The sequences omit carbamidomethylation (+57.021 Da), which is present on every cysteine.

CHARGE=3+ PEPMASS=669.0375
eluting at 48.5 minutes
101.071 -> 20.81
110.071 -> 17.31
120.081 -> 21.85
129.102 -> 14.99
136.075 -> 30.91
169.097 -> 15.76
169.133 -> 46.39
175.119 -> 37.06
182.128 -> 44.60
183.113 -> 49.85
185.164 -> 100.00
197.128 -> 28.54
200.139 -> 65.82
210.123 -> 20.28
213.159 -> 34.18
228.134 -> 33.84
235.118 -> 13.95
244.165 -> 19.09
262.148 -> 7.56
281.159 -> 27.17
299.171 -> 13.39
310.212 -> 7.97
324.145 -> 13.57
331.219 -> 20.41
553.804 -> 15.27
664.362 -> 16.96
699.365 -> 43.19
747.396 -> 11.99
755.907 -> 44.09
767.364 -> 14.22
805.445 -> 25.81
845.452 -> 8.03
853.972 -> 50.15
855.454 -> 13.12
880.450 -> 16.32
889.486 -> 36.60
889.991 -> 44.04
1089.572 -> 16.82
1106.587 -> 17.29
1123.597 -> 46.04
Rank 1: QVAPVLYQPHLEALDRR (almost certain, 99%)
Mods: none
Calculated mass: 2004.0905 Da
Explained intensity: 74%
Bonds covered: 8 of 16
Protein match: Extracellular serine/threonine protein kinase FAM20C (FAM20C, Q8IXL6)
Residues: 533-549
Protein's organism: Homo sapiens
Measured neutral mass: 2004.091 Da
Specificity: one end was not made by the enzyme
Order not fixed by the main ion series: Q1-V2, Y7-Q8, P9-D15
Fragment annotation:
  175.12 y1
  331.22 y2
  553.80 y9²⁺
  699.37 y11²⁺
  755.91 y12²⁺
  805.45 y13²⁺
  853.97 y14²⁺
  889.49 y15²⁺
  228.13 b2
  299.17 b3
  1089.57 y9-NH3
  747.40 y12-NH3²⁺
  845.45 y14-NH3²⁺
  210.12 b2-H2O
  281.16 b3-H2O
  101.07 a1
  200.14 a2
  169.10 internal AP
  169.13 internal PV-CO
  185.16 internal VL-CO
  197.13 internal PV
  213.16 internal VL
  235.12 internal PH
  310.21 internal PVL
  110.07 H immonium
  136.08 Y immonium
  889.99 y15²⁺ iso1

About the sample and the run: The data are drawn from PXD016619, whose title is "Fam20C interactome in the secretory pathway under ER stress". Biological source: Homo sapiens. The peptides come from proteins digested with trypsin. The instrument in this experiment was Q Exactive; ions were fragmented by HCD.